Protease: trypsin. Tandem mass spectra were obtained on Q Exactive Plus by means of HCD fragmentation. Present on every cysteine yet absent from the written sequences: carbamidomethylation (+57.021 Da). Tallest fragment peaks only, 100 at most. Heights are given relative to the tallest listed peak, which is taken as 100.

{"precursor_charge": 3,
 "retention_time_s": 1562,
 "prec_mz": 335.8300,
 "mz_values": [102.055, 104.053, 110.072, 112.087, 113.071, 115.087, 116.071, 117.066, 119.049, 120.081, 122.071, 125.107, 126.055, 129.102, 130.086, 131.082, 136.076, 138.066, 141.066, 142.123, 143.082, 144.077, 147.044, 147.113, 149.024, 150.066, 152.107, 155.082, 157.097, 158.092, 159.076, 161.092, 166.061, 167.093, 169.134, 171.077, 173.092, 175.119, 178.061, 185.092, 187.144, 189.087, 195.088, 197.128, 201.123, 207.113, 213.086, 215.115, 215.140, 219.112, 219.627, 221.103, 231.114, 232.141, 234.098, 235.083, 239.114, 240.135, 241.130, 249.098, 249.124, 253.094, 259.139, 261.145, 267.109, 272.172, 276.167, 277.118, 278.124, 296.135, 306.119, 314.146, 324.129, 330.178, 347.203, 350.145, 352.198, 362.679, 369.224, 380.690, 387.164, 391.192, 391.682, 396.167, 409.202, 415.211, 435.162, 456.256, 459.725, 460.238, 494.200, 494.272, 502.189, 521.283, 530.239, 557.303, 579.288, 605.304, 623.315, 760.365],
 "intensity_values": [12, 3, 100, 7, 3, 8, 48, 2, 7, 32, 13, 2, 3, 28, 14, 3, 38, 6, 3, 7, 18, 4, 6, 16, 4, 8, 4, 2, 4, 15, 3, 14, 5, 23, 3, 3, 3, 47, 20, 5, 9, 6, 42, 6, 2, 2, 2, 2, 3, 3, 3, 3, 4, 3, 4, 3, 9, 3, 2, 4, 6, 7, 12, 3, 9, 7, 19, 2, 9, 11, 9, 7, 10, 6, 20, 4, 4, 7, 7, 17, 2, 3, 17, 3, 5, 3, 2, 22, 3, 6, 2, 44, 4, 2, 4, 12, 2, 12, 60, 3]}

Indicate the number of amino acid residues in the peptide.
9 residues.

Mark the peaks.
y1 +R: 175.119
y2 +T: 276.167
y3 +A: 347.203
y4 +F: 494.272
y5 +E: 623.315
y6^2 +H: 380.690
y7^2 +G: 409.202
y8^2 +T: 459.725
b2 +ST: 189.087
y1-NH3: 158.092
y2-NH3: 259.139
y3-NH3: 330.178
y5-H2O: 605.304
b2-H2O: 171.077
b5-H2O: 494.200
a2: 161.092
int(TGH-H2O): 278.124
int(TGH): 296.135
int(GHE-H2O): 306.119
int(GHE): 324.129
Imm-E: 102.055
Imm-H: 110.072
Imm-R-NH3: 112.087
Imm-F: 120.081

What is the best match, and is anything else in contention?
STGHEFATR (0.99)

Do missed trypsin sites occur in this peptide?
None present.

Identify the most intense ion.
Ion: Imm-H. m/z: 110.072. Corresponds to the immonium ion of histidine.